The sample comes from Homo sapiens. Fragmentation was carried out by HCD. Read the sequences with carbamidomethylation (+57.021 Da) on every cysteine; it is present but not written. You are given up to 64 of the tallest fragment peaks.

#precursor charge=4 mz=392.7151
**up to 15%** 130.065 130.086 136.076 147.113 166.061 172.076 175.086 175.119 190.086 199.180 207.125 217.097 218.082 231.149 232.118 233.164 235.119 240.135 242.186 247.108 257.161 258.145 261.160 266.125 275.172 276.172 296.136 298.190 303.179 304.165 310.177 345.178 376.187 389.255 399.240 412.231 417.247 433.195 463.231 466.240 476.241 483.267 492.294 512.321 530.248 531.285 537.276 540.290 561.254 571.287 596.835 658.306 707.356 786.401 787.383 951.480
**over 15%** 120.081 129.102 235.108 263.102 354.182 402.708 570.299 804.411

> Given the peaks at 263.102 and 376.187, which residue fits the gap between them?
It works out to 113.085, which fits leucine or isoleucine (L/I) (residue mass 113.084).

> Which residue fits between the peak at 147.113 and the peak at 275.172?
The two peaks differ by 128.059; this matches glutamine (Q), residue mass 128.059.

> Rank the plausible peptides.
DFILKFPHSAHQK
Confidence: firm, 99%
Other candidates: n/a

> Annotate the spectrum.
147.113 (y1 +K), 275.172 (y2 +Q), 412.231 (y3 +H), 483.267 (y4 +A), 570.299 (y5 +S), 707.356 (y6 +H), 354.182 (y6 2+), 804.411 (y7 +P), 402.708 (y7 2+), 951.480 (y8 +F), 476.241 (y8 2+), 540.290 (y9 2+ +K), 596.835 (y10 2+ +L), 263.102 (b2 +DF), 376.187 (b3 +I), 129.102 (y1-H2O), 130.086 (y1-NH3), 257.161 (y2-H2O), 258.145 (y2-NH3), 466.240 (y4-NH3), 345.178 (y6-H2O 2+), 786.401 (y7-H2O), 787.383 (y7-NH3), 531.285 (y9-H2O 2+), 235.108 (a2), 207.125 (internal-PH-CO), 233.164 (internal-FI-CO), 235.119 (internal-PH), 242.186 (internal-LK), 261.160 (internal-FI), 266.125 (internal-HQ), 276.172 (internal-KF), 296.136 (internal-HSA), 389.255 (internal-LKF), 433.195 (internal-HSAH), 530.248 (internal-PHSAH), 658.306 (internal-PHSAHQ), 120.081 (imm. F)

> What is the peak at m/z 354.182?
Ion y6 2+ is the peak at m/z 354.182: the last 6 residues (HSAHQK), charge 2+.

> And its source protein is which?
Large ribosomal subunit protein eL14 (RPL14, P50914), residues 59 to 71.

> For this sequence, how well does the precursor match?
Theoretical m/z = 392.7150, thus error = +0.4 ppm.